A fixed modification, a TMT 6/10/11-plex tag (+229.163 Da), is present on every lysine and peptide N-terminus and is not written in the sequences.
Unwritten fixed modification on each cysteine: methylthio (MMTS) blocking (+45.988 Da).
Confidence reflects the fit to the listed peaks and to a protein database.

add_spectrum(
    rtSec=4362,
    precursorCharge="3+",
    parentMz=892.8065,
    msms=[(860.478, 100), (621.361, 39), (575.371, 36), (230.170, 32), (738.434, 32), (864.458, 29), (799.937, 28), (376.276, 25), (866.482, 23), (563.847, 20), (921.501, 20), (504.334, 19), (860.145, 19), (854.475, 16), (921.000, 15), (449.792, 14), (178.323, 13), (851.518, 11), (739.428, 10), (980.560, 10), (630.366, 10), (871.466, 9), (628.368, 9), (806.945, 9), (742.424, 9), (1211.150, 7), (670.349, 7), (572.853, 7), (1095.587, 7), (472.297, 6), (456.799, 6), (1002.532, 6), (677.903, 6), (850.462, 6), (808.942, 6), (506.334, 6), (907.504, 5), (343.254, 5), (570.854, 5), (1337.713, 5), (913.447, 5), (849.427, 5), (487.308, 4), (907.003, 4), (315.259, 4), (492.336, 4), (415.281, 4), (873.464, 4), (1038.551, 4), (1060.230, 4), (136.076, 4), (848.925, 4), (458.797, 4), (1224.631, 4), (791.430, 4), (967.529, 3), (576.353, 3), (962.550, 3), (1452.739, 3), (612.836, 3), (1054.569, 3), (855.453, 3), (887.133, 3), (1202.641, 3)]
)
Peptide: LEKS(+79.97)IDDLEDELYAQK
Match probability: 99%
Modifications: phosphorylation on S4; Molecular formula: C107[13C]12H194N22[15N]3O41P; Explained intensity: 61%; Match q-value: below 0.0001; Protein match: Tropomyosin alpha-1 chain (Tpm1, P58771); Protein positions: 249-264; Residues the ladder does not order: S4-D6
What each peak is:
- imm(Y), 136.08
- intact tag, 230.17
- a1+, 315.26
- b1+, 343.25
- y1+, 376.28
- b3++, 415.28
- b4-H3PO4++, 449.79
- b2+, 472.30
- y2-NH3+, 487.31
- y2+, 504.33
- b5-H3PO4++, 506.33
- b6-H3PO4++, 563.85
- y3+, 575.37
- b6++, 612.84
- b7-H3PO4++, 621.36
- b7++, 670.35
- b8-H3PO4++, 677.90
- y4+, 738.43
- b9-H3PO4++, 742.42
- b10-H3PO4++, 799.94
- b10++, 848.93
- b10++ M+1, 849.43
- y5+, 851.52
- precursor-H3PO4+++, 860.15
- b11-H3PO4++, 864.46
- precursor-NH3+++, 887.13
- b11++, 913.45
- b12-H3PO4++, 921.00
- b12-H3PO4++ M+1, 921.50
- y6-H2O+, 962.55
- y6+, 980.56
- b13-H3PO4++, 1002.53
- y7+, 1095.59
- y8+, 1224.63
- y9+, 1337.71
- y10+, 1452.74

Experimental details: The specimen is from Mus musculus. The sample: strain: C57BL/6J; material: quadriceps muscle; extract: TiO2 phosphopeptide enrichment (acetyl-lysine flow-through); sex: male; mixed groups: young, aged, aged + Corylin, pooled reference. Cleavage enzyme: trypsin. Tandem mass spectra were obtained on Orbitrap Fusion Lumos.